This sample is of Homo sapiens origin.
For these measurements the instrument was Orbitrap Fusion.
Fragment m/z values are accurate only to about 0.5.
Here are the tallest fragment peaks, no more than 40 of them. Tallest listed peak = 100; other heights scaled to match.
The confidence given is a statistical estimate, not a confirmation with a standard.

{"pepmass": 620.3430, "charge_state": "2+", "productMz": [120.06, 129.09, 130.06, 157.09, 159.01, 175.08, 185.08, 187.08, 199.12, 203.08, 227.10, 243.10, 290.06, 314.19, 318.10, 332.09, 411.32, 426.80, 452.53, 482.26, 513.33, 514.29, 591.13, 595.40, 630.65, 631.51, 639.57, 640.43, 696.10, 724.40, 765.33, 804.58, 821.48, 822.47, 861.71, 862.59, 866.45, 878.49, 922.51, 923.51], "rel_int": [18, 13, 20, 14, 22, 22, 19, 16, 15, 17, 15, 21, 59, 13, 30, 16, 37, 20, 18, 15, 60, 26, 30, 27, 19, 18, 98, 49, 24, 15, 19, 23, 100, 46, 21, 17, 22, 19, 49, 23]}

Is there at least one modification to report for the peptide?
Yes (a heavy SILAC label on R10).

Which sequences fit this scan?
MWTPELAILR[Label:13C(6)15N(4)] - 0.99

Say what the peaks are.
- imm(W), 159.01
- y1, 185.08
- a2, 290.06
- b2, 318.10
- y3, 411.32
- y4, 482.26
- y5, 595.40
- y6, 724.40
- y7, 821.48
- y7 13C, 822.47
- y8, 922.51
- y8 13C, 923.51

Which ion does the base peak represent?
m/z 821.48 = y7; the last 7 residues (PELAILR), charge 1+.

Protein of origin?
Tetratricopeptide repeat protein 27 (TTC27, Q6P3X3), residues 1 to 10.

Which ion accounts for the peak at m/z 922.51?
The ion y8 gives the peak at m/z 922.51; it corresponds to the last 8 residues (TPELAILR), charge 1+.